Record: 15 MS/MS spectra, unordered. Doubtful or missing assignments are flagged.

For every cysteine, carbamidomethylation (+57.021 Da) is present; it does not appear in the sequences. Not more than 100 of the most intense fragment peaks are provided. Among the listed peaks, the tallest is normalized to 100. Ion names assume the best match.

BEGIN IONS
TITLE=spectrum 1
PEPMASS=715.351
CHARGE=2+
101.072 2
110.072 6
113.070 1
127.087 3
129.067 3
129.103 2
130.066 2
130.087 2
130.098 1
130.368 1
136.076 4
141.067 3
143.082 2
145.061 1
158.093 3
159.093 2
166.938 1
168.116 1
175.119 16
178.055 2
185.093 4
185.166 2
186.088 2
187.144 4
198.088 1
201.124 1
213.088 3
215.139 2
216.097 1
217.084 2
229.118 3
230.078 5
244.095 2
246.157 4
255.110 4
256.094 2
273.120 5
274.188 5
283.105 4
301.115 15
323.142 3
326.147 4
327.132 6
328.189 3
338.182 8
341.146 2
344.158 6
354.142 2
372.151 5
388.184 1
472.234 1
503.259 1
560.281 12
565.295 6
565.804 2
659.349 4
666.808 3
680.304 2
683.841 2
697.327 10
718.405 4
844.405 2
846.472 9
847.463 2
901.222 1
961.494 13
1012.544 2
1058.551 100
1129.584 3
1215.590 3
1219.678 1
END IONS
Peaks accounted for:
101.072,a2
129.067,b2
158.093,a3
175.119,y1
185.093,int PD-CO
186.088,b3
187.144,int TI-CO
213.088,int PD
215.139,int TI
216.097,int DQ-CO
230.078,int GGD
244.095,int DQ
273.120,a4
274.188,y2
283.105,b4-H2O
301.115,b4
341.146,int PDQ
344.158,a5
354.142,b5-H2O
372.151,b5
565.295,y10++
718.405,y6
846.472,y7
961.494,y8
1058.551,y9
1129.584,y10
Leading candidate: AGGDAPDQT[Formyl]TTIVR
Confidence in the match: outside chance, 30%
Also possible: AGGDAPDQTT[Formyl]TIVR [outside chance, 30%]; AGGDAPDQTTT[Formyl]IVR [outside chance, 30%]
The doubt is over which residue is modified.

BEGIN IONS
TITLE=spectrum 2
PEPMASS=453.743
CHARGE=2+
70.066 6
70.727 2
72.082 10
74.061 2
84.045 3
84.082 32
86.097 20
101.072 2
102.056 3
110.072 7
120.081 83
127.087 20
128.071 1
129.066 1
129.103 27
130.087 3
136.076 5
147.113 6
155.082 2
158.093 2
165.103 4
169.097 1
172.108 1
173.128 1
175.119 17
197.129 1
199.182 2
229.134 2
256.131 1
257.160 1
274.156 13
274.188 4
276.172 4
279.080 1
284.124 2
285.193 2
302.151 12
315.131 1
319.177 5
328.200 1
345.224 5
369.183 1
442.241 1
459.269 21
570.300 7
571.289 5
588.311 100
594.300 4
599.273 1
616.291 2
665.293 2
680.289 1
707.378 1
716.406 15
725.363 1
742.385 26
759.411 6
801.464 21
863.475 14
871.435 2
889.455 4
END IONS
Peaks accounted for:
72.082,Imm-V
84.045,Imm-E-H2O
102.056,Imm-E
120.081,Imm-F
158.093,y1-NH3
175.119,y1
257.160,y2-NH3
274.188,y2
302.151,b2-NH3
315.131,int ENA
319.177,b2
328.200,y3-NH3
345.224,y3
442.241,y4-NH3
459.269,y4
570.300,y5-H2O
571.289,y5-NH3
588.311,y5
742.385,y6-NH3
759.411,y6
Leading candidate: FK[Carbamyl]ENAVR
Confidence in the match: probable, 90%
Also possible: none found
Explained intensity: 57%
Organism: Enterobacter cloacae

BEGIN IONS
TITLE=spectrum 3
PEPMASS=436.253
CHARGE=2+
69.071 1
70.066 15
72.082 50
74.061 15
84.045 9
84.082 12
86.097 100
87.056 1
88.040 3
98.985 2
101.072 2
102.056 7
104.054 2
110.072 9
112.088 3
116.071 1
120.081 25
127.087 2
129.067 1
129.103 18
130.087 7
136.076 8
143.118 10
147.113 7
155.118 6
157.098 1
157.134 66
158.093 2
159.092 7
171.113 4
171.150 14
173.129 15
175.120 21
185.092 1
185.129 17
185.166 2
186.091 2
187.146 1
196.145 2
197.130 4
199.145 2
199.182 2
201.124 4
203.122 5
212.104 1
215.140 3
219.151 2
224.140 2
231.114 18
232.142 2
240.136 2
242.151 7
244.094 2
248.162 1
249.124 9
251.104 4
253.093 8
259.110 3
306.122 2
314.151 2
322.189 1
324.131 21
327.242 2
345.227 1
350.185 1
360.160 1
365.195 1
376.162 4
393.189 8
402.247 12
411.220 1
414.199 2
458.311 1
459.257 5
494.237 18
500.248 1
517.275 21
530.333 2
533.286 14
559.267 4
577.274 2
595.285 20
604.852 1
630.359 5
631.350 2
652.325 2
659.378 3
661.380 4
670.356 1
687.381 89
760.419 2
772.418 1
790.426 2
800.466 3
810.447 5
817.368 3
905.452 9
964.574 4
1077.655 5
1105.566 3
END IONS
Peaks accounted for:
72.082,Imm-V
84.045,Imm-Q-NH3
86.097,Imm-L/I
101.072,Imm-Q
112.088,Imm-R-NH3
143.118,int LG-CO
157.134,a2
158.093,y1-NH3
171.113,int LG
175.120,y1
185.129,b2
224.140,b3-H2O
242.151,b3
244.094,int N[Deamidated]Q
402.247,y3
414.199,int GIN[Deamidated]Q
500.248,y4-NH3
517.275,y4
630.359,y5
670.356,y6-NH3
687.381,y6
800.466,y7
Leading candidate: ALGIN[Deamidated]QVR
Confidence in the match: secure, 98%
Also possible: none found
Explained intensity: 50%

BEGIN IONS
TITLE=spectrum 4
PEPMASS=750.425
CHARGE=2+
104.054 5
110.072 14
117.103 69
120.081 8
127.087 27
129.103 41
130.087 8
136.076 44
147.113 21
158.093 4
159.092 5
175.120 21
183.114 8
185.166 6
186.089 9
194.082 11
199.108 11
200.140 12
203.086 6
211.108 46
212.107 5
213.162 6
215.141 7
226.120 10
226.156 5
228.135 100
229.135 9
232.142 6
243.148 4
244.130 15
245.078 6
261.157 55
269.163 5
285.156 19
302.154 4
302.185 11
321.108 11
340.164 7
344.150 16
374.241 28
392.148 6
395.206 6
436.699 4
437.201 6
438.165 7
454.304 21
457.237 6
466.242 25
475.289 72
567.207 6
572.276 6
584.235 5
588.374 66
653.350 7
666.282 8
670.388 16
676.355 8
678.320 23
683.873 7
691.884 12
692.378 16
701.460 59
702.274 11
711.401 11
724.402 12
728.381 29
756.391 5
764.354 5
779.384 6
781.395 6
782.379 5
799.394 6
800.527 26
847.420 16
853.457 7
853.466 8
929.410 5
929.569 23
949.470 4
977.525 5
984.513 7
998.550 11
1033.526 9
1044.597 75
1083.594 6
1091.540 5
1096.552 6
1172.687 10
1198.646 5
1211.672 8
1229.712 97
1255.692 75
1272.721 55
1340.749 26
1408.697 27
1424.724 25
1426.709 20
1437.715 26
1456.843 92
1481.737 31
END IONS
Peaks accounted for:
129.103,y1-H2O
130.087,y1-NH3
147.113,y1
158.093,int QG-CO
185.166,int VI-CO
186.089,int QG
200.140,a2
211.108,b2-NH3
213.162,int VI
215.141,int LT
228.135,b2
243.148,y2-H2O
244.130,y2-NH3
245.078,int DE
261.157,y2
285.156,b3
344.150,int DEV
374.241,y3
475.289,y4
588.374,y5
691.884,y12-H2O++
692.378,y12-NH3++
701.460,y6
799.394,b7
800.527,y7
929.569,y8
1044.597,y9
1255.692,y11-NH3
1272.721,y11
Leading candidate: VQGK[Carbamyl]DEVILTLNK
Confidence in the match: probable, 90%
Also possible: none found
Explained intensity: 47%
Organism: Enterobacter cloacae

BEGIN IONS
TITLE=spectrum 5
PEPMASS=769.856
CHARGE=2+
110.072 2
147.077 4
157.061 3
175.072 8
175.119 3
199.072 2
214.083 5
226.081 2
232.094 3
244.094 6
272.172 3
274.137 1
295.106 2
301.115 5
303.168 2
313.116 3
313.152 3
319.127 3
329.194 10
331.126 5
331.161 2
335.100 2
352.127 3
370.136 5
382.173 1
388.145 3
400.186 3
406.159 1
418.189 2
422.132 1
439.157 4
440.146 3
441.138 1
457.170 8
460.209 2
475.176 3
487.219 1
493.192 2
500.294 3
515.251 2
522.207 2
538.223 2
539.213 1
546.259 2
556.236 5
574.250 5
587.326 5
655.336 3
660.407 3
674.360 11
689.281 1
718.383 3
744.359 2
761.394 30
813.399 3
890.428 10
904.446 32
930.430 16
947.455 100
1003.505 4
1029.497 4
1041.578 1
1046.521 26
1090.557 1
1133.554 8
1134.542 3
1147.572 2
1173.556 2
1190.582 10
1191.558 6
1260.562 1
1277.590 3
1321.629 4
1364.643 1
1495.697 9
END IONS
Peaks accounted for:
147.077,a2
157.061,b2-H2O
175.072,b2
175.119,y1
214.083,int SSG-H2O
232.094,int SSG
244.094,b3-H2O
272.172,y2
319.127,int SSSG
329.194,y3
331.126,b4-H2O
331.161,int SGSV
388.145,b5-H2O
406.159,b5
475.176,b6-H2O
493.192,b6
500.294,y4
515.251,y10-NH3++
574.250,b7-H2O
587.326,y5
674.360,y6
744.359,y7-NH3
761.394,y7
890.428,y8
930.430,y9-NH3
947.455,y9
1029.497,y10-NH3
1046.521,y10
1133.554,y11
1173.556,y12-NH3
1190.582,y12
1364.643,y14
Leading candidate: SSSSGSVGESSSK[Carbamyl]GPR
Confidence in the match: probable, 90%
Also possible: none found
Explained intensity: 66%
Organism: Homo sapiens

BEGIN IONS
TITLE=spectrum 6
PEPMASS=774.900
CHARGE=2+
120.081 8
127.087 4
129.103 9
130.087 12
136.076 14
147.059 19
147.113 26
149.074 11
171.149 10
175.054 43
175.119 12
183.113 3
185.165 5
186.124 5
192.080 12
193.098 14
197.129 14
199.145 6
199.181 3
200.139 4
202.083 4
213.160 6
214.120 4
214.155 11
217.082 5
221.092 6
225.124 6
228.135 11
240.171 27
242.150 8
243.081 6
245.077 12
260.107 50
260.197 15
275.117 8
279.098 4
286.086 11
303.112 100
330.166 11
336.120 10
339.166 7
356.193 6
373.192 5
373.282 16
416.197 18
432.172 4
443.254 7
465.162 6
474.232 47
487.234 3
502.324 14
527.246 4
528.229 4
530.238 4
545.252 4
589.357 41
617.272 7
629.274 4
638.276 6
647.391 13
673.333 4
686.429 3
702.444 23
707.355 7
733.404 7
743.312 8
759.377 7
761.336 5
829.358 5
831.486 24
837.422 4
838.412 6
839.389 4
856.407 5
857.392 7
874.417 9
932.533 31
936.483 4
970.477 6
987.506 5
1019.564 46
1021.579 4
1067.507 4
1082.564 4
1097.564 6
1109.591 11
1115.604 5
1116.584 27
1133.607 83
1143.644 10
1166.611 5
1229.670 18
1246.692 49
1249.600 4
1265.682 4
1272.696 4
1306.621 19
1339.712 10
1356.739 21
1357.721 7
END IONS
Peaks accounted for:
129.103,y1-H2O
130.087,y1-NH3
147.059,a1
147.113,y1
175.054,b1
200.139,int LN-CO
202.083,int NS
214.155,int QL-CO
217.082,int SE
228.135,int LN
242.150,int QL
260.197,y2
275.117,a2
286.086,b2-NH3
303.112,b2
330.166,int EIS
356.193,int QLN
373.282,y3
416.197,b3
432.172,int NSTE
443.254,int ISEL
502.324,y4
530.238,b4
589.357,y5
617.272,b5
702.444,y6
829.358,b7-H2O
831.486,y7
932.533,y8
1019.564,y9
1115.604,y10-H2O
1116.584,y10-NH3
1133.607,y10
1229.670,y11-NH3
1246.692,y11
1356.739,y12-H2O
1357.721,y12-NH3
Leading candidate: [Carbamyl]-MQLNSTEISELIK
Confidence in the match: probable, 85%
Also possible: none found
Explained intensity: 59%

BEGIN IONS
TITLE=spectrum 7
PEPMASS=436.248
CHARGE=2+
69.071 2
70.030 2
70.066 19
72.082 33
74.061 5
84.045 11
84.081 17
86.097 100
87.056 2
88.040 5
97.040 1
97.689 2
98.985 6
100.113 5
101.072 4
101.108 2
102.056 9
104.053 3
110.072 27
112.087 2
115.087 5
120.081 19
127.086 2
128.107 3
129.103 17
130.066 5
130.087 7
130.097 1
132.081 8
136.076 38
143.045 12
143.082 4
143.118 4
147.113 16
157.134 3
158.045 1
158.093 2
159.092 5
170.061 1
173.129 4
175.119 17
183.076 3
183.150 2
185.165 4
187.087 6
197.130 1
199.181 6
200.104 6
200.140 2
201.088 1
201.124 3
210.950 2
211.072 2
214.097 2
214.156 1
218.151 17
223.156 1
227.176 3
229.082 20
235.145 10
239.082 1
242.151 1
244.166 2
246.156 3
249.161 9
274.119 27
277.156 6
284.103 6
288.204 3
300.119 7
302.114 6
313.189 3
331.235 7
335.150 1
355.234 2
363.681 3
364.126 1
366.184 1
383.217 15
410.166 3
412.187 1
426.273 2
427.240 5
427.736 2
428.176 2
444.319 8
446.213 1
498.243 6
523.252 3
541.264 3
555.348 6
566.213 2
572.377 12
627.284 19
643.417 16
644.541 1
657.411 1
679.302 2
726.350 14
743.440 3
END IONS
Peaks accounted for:
84.045,Imm-E-H2O
84.081,Imm-K-NH3
86.097,Imm-L/I
101.072,Imm-Q
101.108,Imm-K
102.056,Imm-E
129.103,y1-H2O
130.087,y1-NH3
147.113,y1
158.045,b1
200.140,y2-H2O
201.088,a2
201.124,y2-NH3
211.072,b2-H2O
218.151,y2
229.082,b2
300.119,b3
313.189,int AQI
331.235,y3
355.234,int QIL
410.166,b4-H2O
426.273,int AQIL
427.240,precursor-H2O++
427.736,precursor-NH3++
428.176,b4
444.319,y4
523.252,b5-H2O
541.264,b5
555.348,y5-NH3
572.377,y5
643.417,y6
Leading candidate: [Formyl]-EAAQILAK
Confidence in the match: probable, 85%
Also possible: none found
Explained intensity: 42%

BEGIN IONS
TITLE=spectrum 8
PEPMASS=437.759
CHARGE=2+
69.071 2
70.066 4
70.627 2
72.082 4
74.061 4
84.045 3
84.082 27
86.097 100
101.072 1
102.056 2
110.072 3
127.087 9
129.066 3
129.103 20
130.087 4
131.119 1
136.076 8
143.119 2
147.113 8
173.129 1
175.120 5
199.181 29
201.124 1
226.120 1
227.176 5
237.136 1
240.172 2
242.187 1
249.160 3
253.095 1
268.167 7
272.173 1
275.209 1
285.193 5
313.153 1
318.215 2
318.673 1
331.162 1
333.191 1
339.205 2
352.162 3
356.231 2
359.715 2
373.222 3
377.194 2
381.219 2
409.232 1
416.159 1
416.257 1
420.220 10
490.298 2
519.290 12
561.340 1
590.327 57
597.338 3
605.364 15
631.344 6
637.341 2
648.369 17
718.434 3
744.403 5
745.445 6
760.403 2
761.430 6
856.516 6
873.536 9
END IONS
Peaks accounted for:
74.061,Imm-T
84.082,Imm-K-NH3
86.097,Imm-L/I
129.103,y1-H2O
130.087,y1-NH3
147.113,y1
268.167,b2-NH3
285.193,b2
339.205,b3-NH3
356.231,b3
381.219,y6++
519.290,y4
590.327,y5
744.403,y6-NH3
761.430,y6
Leading candidate: IK[Carbamyl]ATDRK
Confidence in the match: probable, 90%
Also possible: none found
Explained intensity: 56%

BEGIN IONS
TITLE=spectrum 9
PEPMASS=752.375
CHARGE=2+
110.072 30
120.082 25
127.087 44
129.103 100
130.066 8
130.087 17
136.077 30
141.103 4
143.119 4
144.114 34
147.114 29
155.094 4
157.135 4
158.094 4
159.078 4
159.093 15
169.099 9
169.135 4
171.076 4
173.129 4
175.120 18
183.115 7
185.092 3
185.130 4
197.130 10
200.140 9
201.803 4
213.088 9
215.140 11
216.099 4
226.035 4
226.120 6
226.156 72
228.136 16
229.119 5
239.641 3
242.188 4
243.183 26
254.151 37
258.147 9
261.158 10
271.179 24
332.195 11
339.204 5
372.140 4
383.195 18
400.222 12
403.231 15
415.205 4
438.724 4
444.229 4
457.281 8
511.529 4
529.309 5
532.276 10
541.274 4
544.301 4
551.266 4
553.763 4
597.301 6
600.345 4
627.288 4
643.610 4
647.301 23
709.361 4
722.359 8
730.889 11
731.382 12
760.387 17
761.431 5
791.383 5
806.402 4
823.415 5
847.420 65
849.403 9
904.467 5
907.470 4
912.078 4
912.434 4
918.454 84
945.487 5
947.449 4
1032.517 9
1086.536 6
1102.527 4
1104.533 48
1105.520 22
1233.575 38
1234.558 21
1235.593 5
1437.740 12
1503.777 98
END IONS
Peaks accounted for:
129.103,y1-H2O
130.087,y1-NH3
144.114,a1
147.114,y1
159.078,int AS
159.093,Imm-W
229.119,int VE
243.183,a2
254.151,b2-NH3
258.147,y2-NH3
271.179,b2
332.195,y3
383.195,b3-NH3
400.222,b3
403.231,y4
415.205,y8-H2O++
532.276,y5
551.266,b9++
647.301,y6
760.387,y7
847.420,y8
918.454,y9
1086.536,y10-H2O
1104.533,y10
1233.575,y11
Leading candidate: K[Carbamyl]VEWASLDEAGQK
Confidence in the match: probable, 90%
Also possible: none found
Explained intensity: 48%
Organism: Enterobacter cloacae

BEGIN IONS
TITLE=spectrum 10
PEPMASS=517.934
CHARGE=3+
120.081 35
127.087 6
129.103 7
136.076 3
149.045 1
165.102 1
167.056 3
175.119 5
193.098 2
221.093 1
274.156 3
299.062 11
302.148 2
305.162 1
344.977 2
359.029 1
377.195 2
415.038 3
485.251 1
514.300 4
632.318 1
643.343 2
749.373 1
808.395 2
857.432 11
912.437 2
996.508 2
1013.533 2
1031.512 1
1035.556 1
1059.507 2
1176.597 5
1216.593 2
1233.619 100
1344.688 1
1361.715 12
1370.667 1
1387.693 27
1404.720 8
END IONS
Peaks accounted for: none made
Leading candidate: no reliable match

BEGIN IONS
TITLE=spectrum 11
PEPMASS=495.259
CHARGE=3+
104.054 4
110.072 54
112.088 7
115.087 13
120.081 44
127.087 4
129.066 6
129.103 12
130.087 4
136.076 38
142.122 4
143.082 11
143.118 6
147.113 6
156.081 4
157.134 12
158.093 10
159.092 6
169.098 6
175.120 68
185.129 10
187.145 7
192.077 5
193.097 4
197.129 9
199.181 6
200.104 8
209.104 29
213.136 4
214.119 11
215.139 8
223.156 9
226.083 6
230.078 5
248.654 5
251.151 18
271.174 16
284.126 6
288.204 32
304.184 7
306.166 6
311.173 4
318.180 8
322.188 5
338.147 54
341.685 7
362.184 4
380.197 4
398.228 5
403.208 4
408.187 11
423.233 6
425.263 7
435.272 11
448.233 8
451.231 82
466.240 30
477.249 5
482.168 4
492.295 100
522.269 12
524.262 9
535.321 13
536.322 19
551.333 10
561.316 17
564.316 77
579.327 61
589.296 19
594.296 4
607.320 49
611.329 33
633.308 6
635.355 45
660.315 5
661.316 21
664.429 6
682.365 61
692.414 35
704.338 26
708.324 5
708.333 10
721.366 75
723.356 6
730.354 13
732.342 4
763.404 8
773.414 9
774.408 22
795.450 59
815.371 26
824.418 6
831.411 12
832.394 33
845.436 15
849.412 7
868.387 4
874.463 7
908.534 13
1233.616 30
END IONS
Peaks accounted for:
110.072,Imm-H
112.088,Imm-R-NH3
120.081,Imm-F
157.134,int LA-CO
158.093,y1-NH3
175.120,y1
185.129,int LA
200.104,int AQ
209.104,b2
230.078,int NN[Deamidated]
271.174,y2-NH3
288.204,y2
318.180,b6++
338.147,b3
362.184,int HEL-H2O
380.197,int HEL
423.233,a4
435.272,y3
451.231,b4
492.295,y4
536.322,a5
564.316,b5
607.320,y5
635.355,b6
704.338,y6-NH3
721.366,y6
832.394,y7-NH3
Leading candidate: AHELLAQNN[Deamidated]GFIR
Confidence in the match: secure, 99%
Also possible: none found
Explained intensity: 50%

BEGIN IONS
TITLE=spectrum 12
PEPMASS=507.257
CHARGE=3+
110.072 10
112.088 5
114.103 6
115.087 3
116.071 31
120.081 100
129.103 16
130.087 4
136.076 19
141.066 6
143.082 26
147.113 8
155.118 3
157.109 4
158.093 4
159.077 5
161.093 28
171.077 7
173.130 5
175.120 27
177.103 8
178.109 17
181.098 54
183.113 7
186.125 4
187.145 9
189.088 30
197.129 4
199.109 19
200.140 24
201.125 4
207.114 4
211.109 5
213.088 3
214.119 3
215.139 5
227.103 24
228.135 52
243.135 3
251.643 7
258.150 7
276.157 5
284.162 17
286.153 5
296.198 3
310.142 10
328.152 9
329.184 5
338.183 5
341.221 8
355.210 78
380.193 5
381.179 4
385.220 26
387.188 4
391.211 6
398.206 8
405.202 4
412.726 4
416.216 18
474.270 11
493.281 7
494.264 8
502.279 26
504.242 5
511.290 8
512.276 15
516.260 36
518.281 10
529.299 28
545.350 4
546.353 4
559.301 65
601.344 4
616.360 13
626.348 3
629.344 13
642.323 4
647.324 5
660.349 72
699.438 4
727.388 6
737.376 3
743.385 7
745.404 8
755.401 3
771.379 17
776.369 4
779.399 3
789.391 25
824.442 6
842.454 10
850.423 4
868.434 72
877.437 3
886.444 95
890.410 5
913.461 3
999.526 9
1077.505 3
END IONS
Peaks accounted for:
112.088,Imm-R-NH3
129.103,y1-H2O
130.087,y1-NH3
147.113,y1
276.157,y2
385.220,b3
387.188,y3-H2O
405.202,y3
516.260,b4
518.281,y4
629.344,b5
647.324,y5
743.385,b6
776.369,y6
890.410,y7
Leading candidate: RLDMLNEELEEK with an M+1 precursor
Confidence in the match: probable, 90%
Also possible: none found
Explained intensity: 10%
Organism: Enterobacter cloacae

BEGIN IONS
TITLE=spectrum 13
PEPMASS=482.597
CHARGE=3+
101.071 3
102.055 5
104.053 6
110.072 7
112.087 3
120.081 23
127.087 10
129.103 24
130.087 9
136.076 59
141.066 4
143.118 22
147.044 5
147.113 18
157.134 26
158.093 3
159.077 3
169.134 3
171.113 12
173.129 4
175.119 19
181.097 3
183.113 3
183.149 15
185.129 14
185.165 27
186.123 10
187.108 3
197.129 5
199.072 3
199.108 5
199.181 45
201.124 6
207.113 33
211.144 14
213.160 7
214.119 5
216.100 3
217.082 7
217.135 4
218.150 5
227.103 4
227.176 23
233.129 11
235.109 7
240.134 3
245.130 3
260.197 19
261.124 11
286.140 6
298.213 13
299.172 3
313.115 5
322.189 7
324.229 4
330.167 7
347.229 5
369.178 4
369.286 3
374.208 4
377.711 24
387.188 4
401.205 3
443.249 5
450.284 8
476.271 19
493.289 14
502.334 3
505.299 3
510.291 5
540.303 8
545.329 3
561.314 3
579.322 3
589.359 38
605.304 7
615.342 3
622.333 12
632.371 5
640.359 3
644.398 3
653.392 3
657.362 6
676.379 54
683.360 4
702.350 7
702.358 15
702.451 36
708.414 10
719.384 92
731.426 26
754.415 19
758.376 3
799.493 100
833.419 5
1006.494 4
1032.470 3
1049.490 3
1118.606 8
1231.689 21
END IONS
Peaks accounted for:
102.055,Imm-E
112.087,Imm-R-NH3
120.081,Imm-F
158.093,y1-NH3
175.119,y1
199.181,a2
227.176,b2
286.140,int AVD
298.213,b3
322.189,y2
387.188,int AVDT
493.289,y3
605.304,y4-NH3
622.333,y4
702.358,y5-NH3
719.384,y5
1032.470,y8-NH3
Leading candidate: IIAVDTNPEK[Carbamyl]FR
Confidence in the match: probable, 90%
Also possible: none found
Explained intensity: 24%

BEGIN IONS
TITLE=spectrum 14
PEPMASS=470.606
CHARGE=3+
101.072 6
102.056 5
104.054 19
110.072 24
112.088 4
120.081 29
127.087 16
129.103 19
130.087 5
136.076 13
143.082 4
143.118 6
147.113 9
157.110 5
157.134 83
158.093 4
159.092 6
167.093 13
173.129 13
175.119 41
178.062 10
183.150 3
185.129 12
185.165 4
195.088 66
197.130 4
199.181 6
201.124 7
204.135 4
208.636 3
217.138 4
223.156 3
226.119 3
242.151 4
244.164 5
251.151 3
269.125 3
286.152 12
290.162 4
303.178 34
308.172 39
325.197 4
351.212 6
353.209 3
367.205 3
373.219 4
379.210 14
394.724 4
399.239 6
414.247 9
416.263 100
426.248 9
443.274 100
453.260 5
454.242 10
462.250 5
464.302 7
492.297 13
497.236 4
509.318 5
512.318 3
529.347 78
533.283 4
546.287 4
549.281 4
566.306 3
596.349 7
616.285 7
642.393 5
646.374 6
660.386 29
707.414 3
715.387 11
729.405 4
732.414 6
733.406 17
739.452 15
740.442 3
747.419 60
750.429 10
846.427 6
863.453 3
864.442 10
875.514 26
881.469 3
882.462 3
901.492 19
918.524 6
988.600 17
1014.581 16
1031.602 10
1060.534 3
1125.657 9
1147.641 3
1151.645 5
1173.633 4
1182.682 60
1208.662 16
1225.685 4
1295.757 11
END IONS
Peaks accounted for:
101.072,Imm-Q
104.054,Imm-M
110.072,Imm-H
112.088,Imm-R-NH3
157.110,y1-H2O
157.134,a2
158.093,y1-NH3
167.093,int GH-CO
175.119,y1
185.129,b2
195.088,int GH
208.636,y3++
223.156,int HI-CO
242.151,b3
251.151,int HI
286.152,y2-NH3
303.178,y2
308.172,int IGH
351.212,a4
367.205,b7-NH3++
379.210,b4
399.239,y3-NH3
416.263,y3
464.302,a5
492.297,b5
512.318,y4-NH3
529.347,y4
646.374,b6-NH3
660.386,y5
729.405,y6-H2O
732.414,b7-H2O
733.406,b7-NH3
747.419,y6
750.429,b7
863.453,b8-H2O
864.442,b8-NH3
881.469,b8
901.492,y7-NH3
918.524,y7
1014.581,y8-NH3
1031.602,y8
1151.645,y9-NH3
1208.662,y10-NH3
1225.685,y10
Leading candidate: AIGHIK[Carbamyl]SMLLQR
Confidence in the match: probable, 90%
Also possible: none found
Explained intensity: 60%
Organism: Enterobacter cloacae

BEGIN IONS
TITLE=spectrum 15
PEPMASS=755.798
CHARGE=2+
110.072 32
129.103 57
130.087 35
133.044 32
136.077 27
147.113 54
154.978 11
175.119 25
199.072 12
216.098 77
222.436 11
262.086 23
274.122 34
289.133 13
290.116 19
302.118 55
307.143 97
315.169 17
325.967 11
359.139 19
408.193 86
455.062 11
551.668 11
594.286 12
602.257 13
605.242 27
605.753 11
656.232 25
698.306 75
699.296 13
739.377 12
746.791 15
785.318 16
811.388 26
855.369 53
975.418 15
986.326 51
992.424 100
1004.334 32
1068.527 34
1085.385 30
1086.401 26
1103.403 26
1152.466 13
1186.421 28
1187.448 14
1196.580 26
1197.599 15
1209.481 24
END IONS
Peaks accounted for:
110.072,Imm-H
129.103,y1-H2O
130.087,y1-NH3
133.044,Imm-C(cam)
147.113,y1
262.086,int TC
274.122,a2
289.133,y2-H2O
290.116,y2-NH3
302.118,b2
307.143,y2
359.139,b3
408.193,y3
594.286,y5
605.242,y10++
656.232,b5
746.791,precursor-H2O++
855.369,y7
975.418,y8-NH3
986.326,b8-H2O
992.424,y8
1004.334,b8
1085.385,b9-H2O
1103.403,b9
1152.466,y9
1186.421,b10-H2O
1209.481,y10
Leading candidate: [Formyl]-CIGCHTCSVTCK
Confidence in the match: probable, 85%
Also possible: none found
Explained intensity: 67%

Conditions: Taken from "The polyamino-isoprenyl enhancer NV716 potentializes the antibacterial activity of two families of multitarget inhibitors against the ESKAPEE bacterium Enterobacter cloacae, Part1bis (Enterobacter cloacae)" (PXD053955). Species of origin: Enterobacter cloacae. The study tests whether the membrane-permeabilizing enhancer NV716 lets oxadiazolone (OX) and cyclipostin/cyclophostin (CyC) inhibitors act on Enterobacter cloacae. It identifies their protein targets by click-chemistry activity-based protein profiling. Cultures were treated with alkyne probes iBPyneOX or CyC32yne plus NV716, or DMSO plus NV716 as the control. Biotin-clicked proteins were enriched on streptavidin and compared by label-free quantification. The sample was digested using trypsin. The instrument used was Q Exactive Plus. The software merged each recognised isotope cluster into one peak at charge 1.